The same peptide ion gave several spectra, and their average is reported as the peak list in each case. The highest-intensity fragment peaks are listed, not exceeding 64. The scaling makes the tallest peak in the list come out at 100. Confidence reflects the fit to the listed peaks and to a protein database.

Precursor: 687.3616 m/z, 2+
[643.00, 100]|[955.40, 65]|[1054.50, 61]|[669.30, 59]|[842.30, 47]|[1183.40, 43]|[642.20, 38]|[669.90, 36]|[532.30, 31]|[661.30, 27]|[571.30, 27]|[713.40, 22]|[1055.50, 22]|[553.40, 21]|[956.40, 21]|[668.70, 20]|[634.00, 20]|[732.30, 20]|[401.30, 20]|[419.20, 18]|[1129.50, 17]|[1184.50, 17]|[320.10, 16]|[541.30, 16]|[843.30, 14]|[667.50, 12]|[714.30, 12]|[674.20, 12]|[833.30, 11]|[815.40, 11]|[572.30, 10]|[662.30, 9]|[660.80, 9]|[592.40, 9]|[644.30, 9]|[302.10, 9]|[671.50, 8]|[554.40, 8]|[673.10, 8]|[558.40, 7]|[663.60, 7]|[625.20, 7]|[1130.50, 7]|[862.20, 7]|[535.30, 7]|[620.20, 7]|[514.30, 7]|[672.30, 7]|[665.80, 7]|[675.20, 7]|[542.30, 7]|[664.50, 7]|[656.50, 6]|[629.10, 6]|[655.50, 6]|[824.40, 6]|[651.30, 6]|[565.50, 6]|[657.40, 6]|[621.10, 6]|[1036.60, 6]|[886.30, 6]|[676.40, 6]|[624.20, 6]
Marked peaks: 320.10 (y3); 419.20 (y4); 532.30 (y5); 661.30 (y6); 732.30 (y7); 833.30 (y8); 541.30 (b5); 642.20 (b6); 713.40 (b7); 842.30 (b8); 955.40 (b9); 1054.50 (b10); 1183.40 (b11); 302.10 (y3-H2O); 514.30 (y5-H2O); 815.40 (y8-H2O); 886.30 (y9-H2O); 1129.50 (y11-H2O); 624.20 (b6-H2O); 625.20 (b6-NH3); 824.40 (b8-H2O); 1036.60 (b10-H2O); 542.30 (b5 isotope); 662.30 (y6 isotope); 714.30 (b7 isotope); 843.30 (b8 isotope); 956.40 (b9 isotope); 1055.50 (b10 isotope); 1184.50 (b11 isotope)
Peptide: LIDQATAEIVETA
Match confidence: very high
Modifications: none; Molecular formula: C59H100N14O23; Bond coverage: 7 of 12; Protein's organism: Escherichia coli

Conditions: Source organism: Escherichia coli. Dissociation method: CID. Fragment tolerance: 0.5 m/z.